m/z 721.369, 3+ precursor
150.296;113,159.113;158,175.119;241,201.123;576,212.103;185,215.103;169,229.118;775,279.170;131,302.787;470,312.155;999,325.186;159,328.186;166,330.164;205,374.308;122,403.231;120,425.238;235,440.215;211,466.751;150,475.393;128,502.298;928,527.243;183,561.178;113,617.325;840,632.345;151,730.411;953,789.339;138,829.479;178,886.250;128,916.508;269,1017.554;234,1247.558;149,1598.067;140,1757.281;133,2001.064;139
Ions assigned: 312.155: int DLT-18; 730.411: y6; 502.298: y4; 617.325: y5; 916.508: y8; 175.119: y1; 1017.554: y9; 440.215: int PNLD; 330.164: int DLT; 829.479: y7; 328.186: int VLD; 325.186: int PNL; 403.231: y3
Suggested sequence: GVSPNLDFSDLTSVLDVVER
Assignment confidence: high
Modifications: none; Elemental formula: C94H152N24O34; Intensity explained: 55%; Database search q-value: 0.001; Organism: Saccharomyces cerevisiae; Measured neutral mass: 2161.085 Da; Peptide ends: one end was not made by the enzyme

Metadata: Material from Saccharomyces cerevisiae was analysed. Conditions of this sample: medium: YPD. The peptides come from proteins digested with trypsin. Spectra were acquired on Q Exactive HF.